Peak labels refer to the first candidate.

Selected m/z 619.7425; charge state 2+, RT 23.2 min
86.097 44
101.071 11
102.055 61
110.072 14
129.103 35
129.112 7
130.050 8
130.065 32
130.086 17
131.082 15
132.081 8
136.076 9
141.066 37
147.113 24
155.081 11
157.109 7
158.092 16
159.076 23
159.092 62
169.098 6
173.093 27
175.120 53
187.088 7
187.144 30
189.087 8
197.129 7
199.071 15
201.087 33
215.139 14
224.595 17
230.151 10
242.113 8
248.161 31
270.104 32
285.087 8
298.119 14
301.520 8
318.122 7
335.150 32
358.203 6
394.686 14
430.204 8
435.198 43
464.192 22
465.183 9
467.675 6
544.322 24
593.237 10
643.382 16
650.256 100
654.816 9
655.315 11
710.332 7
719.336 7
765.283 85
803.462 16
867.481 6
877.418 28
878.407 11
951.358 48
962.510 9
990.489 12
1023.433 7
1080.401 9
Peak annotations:
  102.055 E immonium
  129.112 R immonium
  131.082 a2
  141.066 b2-H2O
  157.109 y1-H2O
  158.092 y1-NH3
  159.076 b2
  159.092 W immonium
  175.120 y1
  318.122 y2-NH3
  335.150 y2
  464.192 y3
  467.675 y7-NH3++
  593.237 y4
  650.256 y5
  765.283 y6
  951.358 y7
  1080.401 y8
Shortlist: {"ASEWDGEEC[Carbamidomethyl]R": "very strong, 99%"}
Formula: C49H71N15O21S; Theoretical neutral mass: 1237.4670 Da; Matched intensity: 45%; Backbone bonds with an ion: 8 of 9; Precursor neutral mass: 1237.470 Da; Stretches of unproven order: A1-S2

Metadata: The sample under study is from Streptomyces peucetius subsp. caesius. The protease used was trypsin. Instrument: Q Exactive HF, HCD.